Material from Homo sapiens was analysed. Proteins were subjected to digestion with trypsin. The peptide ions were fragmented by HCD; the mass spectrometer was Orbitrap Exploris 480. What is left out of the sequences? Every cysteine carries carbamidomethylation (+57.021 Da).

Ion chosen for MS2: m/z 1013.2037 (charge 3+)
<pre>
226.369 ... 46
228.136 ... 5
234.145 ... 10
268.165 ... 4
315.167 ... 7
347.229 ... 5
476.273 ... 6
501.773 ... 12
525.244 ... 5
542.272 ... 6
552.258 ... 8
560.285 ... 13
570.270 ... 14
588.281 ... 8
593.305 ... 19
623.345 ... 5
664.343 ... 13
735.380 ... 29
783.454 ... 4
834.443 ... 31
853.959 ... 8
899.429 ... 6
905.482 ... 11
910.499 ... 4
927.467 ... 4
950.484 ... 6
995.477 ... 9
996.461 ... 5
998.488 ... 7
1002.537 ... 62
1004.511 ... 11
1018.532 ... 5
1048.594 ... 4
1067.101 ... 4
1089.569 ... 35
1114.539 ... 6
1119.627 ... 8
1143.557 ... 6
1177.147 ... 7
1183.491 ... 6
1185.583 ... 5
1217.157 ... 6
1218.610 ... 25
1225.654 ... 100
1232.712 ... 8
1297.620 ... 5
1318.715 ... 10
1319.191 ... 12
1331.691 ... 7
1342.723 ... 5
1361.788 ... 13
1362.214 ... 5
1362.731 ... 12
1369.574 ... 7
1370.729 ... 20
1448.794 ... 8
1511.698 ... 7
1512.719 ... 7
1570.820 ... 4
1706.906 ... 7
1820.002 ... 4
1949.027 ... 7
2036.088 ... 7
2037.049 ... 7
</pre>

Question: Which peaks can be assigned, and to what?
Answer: 228.136 (b3), 268.165 (int(PAV)), 315.167 (b4), 501.773 (y10 2+), 560.285 (a6), 570.270 (b6-H2O), 588.281 (b6), 593.305 (y5), 664.343 (y6), 735.380 (y7), 834.443 (y8), 853.959 (b17 2+), 905.482 (y9), 910.499 (b18 2+), 1002.537 (y10), 1018.532 (b20 2+), 1067.101 (y21 2+), 1089.569 (y11), 1143.557 (b11-NH3), 1177.147 (y23 2+), 1217.157 (y24-NH3 2+), 1218.610 (y12), 1225.654 (y24 2+), 1318.715 (y25 2+), 1331.691 (y13), 1342.723 (a13), 1362.214 (y26 2+), 1370.729 (b13), 1570.820 (y16), 1706.906 (b17), 1820.002 (b18), 1949.027 (b19), 2036.088 (b20)

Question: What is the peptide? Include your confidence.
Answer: LGGSSWPGYVRPLPPAAIESPAVAAPAYSR
Match confidence: 99%